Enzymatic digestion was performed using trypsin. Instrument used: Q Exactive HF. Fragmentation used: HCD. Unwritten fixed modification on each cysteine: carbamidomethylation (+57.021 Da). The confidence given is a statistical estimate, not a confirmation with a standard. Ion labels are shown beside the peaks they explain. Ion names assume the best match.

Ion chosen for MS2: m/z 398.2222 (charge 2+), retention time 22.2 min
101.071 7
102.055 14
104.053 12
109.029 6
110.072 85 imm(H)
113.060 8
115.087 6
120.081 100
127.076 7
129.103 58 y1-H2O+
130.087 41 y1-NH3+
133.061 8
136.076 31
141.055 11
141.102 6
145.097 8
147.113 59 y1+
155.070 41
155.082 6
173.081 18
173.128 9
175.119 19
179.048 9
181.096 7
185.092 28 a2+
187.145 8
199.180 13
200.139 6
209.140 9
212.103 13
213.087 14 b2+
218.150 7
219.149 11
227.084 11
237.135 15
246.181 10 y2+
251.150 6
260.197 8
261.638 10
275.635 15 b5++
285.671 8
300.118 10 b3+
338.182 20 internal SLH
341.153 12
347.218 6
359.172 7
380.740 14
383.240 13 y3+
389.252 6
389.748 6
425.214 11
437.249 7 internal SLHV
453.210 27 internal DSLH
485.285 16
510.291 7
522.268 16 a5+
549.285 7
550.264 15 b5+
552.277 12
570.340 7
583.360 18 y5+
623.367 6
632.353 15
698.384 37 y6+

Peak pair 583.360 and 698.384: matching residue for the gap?
The residue mass of aspartate (D) is 115.027, which matches the gap of 115.024.

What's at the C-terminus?
K (lysine).

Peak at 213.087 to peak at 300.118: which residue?
The gap amounts to 87.031; the matching residue is serine (S) at residue mass 87.032.

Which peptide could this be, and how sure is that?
{"PDSLHVK": "near certain, 99%"}

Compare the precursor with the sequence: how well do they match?
Theoretical m/z = 398.2216, thus error = +1.5 ppm.

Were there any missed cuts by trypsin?
Count: 0.

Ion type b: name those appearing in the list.
b2, b3 and b5.